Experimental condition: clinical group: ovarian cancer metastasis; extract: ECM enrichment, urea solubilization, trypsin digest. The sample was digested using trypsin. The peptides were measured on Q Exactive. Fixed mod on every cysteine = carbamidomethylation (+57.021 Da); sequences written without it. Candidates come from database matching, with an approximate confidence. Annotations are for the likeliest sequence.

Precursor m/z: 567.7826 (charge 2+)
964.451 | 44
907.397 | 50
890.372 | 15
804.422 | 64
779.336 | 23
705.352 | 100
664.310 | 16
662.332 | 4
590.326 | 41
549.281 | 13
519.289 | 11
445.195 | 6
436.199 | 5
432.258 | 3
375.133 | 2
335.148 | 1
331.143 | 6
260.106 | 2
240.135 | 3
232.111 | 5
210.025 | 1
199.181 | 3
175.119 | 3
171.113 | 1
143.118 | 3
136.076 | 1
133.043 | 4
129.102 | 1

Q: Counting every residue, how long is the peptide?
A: 11 amino acid residues.

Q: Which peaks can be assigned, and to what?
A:
y7 705.352
y8 804.422
y9 964.451
y6 590.326
y5 519.289
b3 331.143
internal CV-CO 232.111
imm C(cam) 133.043
y1 175.119
y4 432.258
a2 143.118
internal CVN[Deamidated] 375.133
internal CV 260.106
b2 171.113

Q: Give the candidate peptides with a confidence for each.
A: GLCVN[Deamidated]ASAVSR
Estimated confidence: almost certain